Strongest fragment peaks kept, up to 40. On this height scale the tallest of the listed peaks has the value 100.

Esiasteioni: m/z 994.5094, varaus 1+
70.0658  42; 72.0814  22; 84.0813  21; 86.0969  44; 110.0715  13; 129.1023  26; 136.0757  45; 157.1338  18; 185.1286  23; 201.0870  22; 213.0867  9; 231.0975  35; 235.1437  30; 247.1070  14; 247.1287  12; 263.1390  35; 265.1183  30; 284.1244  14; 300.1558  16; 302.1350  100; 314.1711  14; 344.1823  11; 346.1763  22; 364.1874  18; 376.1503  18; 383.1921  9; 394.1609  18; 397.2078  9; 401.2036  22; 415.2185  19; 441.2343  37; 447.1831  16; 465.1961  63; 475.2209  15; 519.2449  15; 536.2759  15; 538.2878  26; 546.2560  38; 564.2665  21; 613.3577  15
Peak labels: 72.0814 imm V, 86.0969 imm L/I, 136.0757 imm Y, 235.1437 a2, 247.1287 y2, 263.1390 b2, 284.1244 TEA-H2O internal, 300.1558 y3-H2O, 302.1350 TEA internal, 314.1711 EAI internal, 364.1874 b3, 376.1503 YTE-H2O internal, 394.1609 YTE internal, 415.2185 TEAI internal, 465.1961 YTEA internal, 475.2209 b4-H2O, 546.2560 b5-H2O, 564.2665 b5
Match: VYTEAIADI
Assignment confidence: 60%
Runners-up: SDVVYIADL, 40%

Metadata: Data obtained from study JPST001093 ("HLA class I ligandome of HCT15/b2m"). The sample under study is from Homo sapiens. Immunopeptidomics study profiling the HLA class I ligandome (peptides presented by HLA class I) of the colorectal cancer cell line HCT15 carrying beta-2-microglobulin (HCT15/b2m). HLA class I complexes were immunoprecipitated with the W6/32 antibody and the eluted peptides analysed by LC-MS/MS; a single run is deposited. Take into account that no protease digestion was applied to these peptides. The instrument used was Q Exactive.